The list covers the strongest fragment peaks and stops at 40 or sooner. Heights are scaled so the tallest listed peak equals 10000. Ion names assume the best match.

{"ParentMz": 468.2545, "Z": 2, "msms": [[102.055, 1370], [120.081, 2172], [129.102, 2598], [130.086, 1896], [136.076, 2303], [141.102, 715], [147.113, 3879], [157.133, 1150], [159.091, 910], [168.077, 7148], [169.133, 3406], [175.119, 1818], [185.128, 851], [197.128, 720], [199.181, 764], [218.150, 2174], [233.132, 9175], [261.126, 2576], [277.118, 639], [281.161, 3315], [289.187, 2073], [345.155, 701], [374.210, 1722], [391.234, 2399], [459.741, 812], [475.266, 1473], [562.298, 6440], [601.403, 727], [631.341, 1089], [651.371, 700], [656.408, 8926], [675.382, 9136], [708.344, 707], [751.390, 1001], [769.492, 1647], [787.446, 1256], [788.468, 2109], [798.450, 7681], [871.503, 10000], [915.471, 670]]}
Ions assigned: y1-H2O = 129.10; y1-NH3 = 130.09; y1 = 147.11; imm(W) = 159.09; b2-CH4SO = 197.13; y2 = 218.15; a2 = 233.13; b2 = 261.13; y3 = 289.19; int(SWA) = 345.16; b3 = 374.21; prec-NH3 2+ = 459.74; y4 = 475.27; y5 = 562.30; y6 = 675.38; y7 = 788.47
Leading candidate: M[Oxidation]LLSWAAK (very high)
Modifications: oxidation on M1
Calculated monoisotopic mass: 934.4946 Da
Error: -0.2 ppm
Cleavages seen: 7 of 7
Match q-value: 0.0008
Observed mass: 934.494 Da

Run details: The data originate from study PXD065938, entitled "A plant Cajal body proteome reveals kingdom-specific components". The sample was obtained from Nicotiana benthamiana. Recorded for this sample: material: leaf nuclear fractions and isolated Cajal bodies; extract: fluorescence-activated sorted nuclei and particles, crosslink reversed; method: label-free, Orbitrap Exploris 480, top20 HCD; pooled peak list. Peptides were generated by digestion with trypsin. Fragment m/z values are singly charged equivalents where a charge could be assigned, and as recorded otherwise.